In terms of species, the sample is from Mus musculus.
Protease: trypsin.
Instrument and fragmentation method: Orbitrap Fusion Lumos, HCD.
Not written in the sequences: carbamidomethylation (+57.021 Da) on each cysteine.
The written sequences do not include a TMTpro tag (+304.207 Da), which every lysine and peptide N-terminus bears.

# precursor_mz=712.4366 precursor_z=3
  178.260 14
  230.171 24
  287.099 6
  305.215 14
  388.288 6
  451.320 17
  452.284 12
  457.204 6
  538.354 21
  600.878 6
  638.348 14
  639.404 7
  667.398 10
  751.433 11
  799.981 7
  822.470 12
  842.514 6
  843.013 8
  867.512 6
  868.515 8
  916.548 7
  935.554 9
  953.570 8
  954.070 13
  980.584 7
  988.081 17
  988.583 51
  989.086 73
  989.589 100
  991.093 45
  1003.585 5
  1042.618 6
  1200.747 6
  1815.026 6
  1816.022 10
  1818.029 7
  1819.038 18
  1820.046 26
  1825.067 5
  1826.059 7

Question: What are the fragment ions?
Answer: 305.215 [cleaved tag] | 451.320 [y1] | 452.284 [b1] | 538.354 [y2] | 600.878 [y5(2+)] | 638.348 [b3] | 667.398 [y3] | 751.433 [b4] | 822.470 [b5] | 842.514 [y10(2+)] | 843.013 [y10(2+) M+1] | 935.554 [b6] | 1200.747 [y5]

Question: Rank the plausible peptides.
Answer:
1) FGELALTKESK - high